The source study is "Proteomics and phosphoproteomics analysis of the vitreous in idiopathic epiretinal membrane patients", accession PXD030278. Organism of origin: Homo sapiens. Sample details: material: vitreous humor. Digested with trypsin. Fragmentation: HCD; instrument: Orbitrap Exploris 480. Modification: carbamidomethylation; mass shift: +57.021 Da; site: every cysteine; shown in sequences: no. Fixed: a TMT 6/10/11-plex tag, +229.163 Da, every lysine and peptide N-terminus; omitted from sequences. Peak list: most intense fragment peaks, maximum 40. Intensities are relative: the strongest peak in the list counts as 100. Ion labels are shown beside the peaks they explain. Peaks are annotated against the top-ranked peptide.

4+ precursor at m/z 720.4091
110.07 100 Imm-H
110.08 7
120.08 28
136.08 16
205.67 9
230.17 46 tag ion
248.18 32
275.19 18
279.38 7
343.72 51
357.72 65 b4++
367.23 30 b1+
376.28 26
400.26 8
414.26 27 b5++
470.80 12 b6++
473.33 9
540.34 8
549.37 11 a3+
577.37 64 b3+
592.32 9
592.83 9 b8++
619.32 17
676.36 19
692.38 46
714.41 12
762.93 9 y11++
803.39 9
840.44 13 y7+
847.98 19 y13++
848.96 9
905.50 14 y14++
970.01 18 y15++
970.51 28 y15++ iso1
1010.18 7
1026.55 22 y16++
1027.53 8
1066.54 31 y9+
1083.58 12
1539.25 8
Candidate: HPLHLLEDAVTKPELRPCPTP
Posterior probability: 0.99
Modifications: only the fixed ones
Precursor mass error: +4.6 ppm
Matched intensity: 58%
Backbone bonds with an ion: 10 of 20
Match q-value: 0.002
Measured neutral mass: 2877.607 Da